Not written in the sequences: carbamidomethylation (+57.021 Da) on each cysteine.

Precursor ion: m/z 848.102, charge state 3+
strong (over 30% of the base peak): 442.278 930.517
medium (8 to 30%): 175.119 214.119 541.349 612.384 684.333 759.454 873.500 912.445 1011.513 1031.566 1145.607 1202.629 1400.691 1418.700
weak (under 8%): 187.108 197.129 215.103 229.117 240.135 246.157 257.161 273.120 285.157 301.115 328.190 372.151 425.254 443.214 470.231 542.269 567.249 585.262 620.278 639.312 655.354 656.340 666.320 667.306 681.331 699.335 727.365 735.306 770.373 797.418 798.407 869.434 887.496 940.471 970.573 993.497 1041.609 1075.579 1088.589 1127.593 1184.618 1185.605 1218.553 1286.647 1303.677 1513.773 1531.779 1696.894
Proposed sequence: AAAAGQDVLDVLDTGGGTGNFAVPVAR
Confidence in the match: 0.99
Modifications: none
Theoretical neutral mass: 2541.2823 Da
Cleavages seen: 21 of 26
Protein: S-adenosyl-L-methionine-dependent methyltransferase (SRIMR7_30545, A0ABY3Z8Y0)
Position in protein: 28-54
Measured neutral mass: 2541.284 Da
Labelled peaks: y1 (175.12) | internal DV-CO (187.11) | internal VP (197.13) | b3 (214.12) | internal DV (215.10) | internal LD (229.12) | y2 (246.16) | a4 (257.16) | internal TGN (273.12) | b4 (285.16) | internal GQD (301.12) | internal DVL (328.19) | internal AGQD (372.15) | y4-NH3 (425.25) | y4 (442.28) | internal DVLD (443.21) | y5 (541.35) | b7-H2O (567.25) | b7 (585.26) | y6 (612.38) | a8 (656.34) | b8-H2O (666.32) | b8-NH3 (667.31) | b8 (684.33) | y7 (759.45) | b9 (797.42) | y8 (873.50) | b10 (912.45) | y9 (930.52) | b11-H2O (993.50) | b11 (1011.51) | y10 (1031.57) | y11 (1088.59) | y12-H2O (1127.59) | y12 (1145.61) | y13-H2O (1184.62) | y13-NH3 (1185.61) | y13 (1202.63) | y14-NH3 (1286.65) | y14 (1303.68) | y15-H2O (1400.69) | y15 (1418.70) | y16-H2O (1513.77) | y16 (1531.78)

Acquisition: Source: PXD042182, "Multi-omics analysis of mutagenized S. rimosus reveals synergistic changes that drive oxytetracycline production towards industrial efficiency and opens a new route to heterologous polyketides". Sample from Streptomyces rimosus subsp. rimosus. Recorded for this sample: material: cells. The digest was prepared with trypsin. Which instrument? Q Exactive HF. Fragment m/z values are singly charged equivalents where a charge could be assigned, and as recorded otherwise.